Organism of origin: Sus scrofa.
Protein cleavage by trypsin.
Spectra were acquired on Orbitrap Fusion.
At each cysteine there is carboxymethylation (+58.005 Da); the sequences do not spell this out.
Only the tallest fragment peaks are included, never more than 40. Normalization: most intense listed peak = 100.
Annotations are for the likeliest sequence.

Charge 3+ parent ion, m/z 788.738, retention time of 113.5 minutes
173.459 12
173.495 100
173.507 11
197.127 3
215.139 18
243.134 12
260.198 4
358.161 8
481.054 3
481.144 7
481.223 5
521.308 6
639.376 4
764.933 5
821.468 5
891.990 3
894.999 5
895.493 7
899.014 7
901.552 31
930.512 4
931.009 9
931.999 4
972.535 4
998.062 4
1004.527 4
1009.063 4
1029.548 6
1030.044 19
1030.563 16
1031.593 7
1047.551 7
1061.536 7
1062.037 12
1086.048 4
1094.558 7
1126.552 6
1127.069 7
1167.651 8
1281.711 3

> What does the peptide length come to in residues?
Residue count: 20.

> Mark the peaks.
215.14: a2
243.13: b2
260.20: y2
358.16: b3
481.14: internal-DM[+15.9949]AM[+15.9949]
521.31: y4
764.93: y13++
821.47: y14++
895.00: y15++
895.49: y15++ 13C
901.55: y8
930.51: y16++
1061.54: y18++
1062.04: y18++ 13C
1167.65: y10

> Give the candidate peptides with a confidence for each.
IEDM[+15.9949]AM[+15.9949]LTFLHEPAVLFNLK [0.99]

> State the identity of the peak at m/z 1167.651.
mz=1167.651; ion=y10; description=the last 10 residues (HEPAVLFNLK), charge 1+

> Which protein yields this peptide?
Myosin-6 (MYH6, A0A5G2R2R6), residues 87 to 106; it is shared, with other genes numbering 5.

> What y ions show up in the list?
y2, y4, y8, y10, y13, y14, y15, y16 and y18.

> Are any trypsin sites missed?
None were missed.